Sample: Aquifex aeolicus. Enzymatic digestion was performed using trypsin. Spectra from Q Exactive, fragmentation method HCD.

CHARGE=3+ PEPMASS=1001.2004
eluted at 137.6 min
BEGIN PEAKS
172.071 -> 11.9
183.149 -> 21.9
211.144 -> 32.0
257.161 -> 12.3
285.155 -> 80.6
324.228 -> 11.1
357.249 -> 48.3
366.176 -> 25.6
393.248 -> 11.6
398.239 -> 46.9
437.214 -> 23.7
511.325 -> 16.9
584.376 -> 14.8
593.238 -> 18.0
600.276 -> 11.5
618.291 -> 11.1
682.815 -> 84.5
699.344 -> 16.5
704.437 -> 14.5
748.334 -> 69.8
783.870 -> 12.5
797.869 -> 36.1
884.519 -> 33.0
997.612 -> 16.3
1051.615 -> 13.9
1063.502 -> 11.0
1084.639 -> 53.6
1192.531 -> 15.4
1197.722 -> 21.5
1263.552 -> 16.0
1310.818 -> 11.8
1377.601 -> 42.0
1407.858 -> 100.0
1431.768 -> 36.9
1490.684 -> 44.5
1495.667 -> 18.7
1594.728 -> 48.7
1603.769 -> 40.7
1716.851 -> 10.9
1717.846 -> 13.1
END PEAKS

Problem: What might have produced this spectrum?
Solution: DIHAYVIGGHGDEMVPLISISNVGGIPLK
P(correct): 99%

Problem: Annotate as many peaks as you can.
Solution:
int. PL-CO	183.149
int. PL	211.144
int. PLI	324.228
y3	357.249
b3	366.176
b4	437.214
y6	584.376
b5	600.276
b12++	618.291
b13++	682.815
b6	699.344
y14++	704.437
b14++	748.334
b15++	797.869
y9	884.519
y10	997.612
y11	1084.639
y12	1197.722
y14	1407.858
b14	1495.667
b15	1594.728
Probably mixed in: NGLIIINAEEDLLSDEDK (2+, m/z 1001.00): b2 172.071, b3 285.155, b4 398.239, b5 511.325, y5 593.238, y11 1263.552, y12 1377.601, y13 1490.684, y14 1603.769, y15 1716.851